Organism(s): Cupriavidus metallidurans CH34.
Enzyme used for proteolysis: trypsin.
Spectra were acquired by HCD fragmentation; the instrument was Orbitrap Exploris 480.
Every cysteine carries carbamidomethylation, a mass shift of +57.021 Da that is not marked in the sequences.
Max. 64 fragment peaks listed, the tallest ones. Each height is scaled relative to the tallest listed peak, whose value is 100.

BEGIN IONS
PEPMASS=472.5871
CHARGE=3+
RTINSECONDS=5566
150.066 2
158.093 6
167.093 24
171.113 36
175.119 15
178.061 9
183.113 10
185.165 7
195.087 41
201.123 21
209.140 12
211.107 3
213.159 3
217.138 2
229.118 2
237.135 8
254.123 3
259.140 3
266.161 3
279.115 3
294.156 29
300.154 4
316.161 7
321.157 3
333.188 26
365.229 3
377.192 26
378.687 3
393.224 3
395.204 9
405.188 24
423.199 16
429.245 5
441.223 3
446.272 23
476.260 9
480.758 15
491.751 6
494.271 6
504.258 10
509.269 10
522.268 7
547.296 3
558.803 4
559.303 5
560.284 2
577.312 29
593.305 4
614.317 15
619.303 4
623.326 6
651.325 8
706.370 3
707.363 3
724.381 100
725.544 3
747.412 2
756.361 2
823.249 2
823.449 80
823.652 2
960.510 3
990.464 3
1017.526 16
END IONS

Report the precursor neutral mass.
Mass (neutral) 1414.739 Da, computed as (m/z − 1.00728) × 3.

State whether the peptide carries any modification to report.
None.

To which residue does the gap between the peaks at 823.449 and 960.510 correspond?
The residue mass of histidine (H) is 137.059, which matches the gap of 137.061.

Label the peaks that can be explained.
- y1-NH3, 158.09
- int(GH-CO), 167.09
- b2, 171.11
- y1, 175.12
- int(GH), 195.09
- int(EV-CO), 201.12
- int(HV-CO), 209.14
- int(EV-H2O), 211.11
- int(EV), 229.12
- int(HV), 237.14
- y2-NH3, 259.14
- int(FM), 279.12
- int(VGH), 294.16
- b3, 300.15
- y3-NH3, 316.16
- y3, 333.19
- int(VGHV), 393.22
- int(EVGH), 423.20
- y4-NH3, 429.25
- int(GHVF), 441.22
- y4, 446.27
- y8++, 480.76
- y9++, 509.27
- y10++, 558.80
- y5-H2O, 559.30
- y5-NH3, 560.28
- y5, 577.31
- b6, 593.31
- y11-H2O++, 614.32
- y11++, 623.33
- y6-H2O, 706.37
- y6, 724.38
- y7, 823.45
- y8, 960.51
- y9, 1017.53

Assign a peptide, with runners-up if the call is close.
GIEVGHVFMLGTR (confidence 0.99)

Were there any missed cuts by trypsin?
None.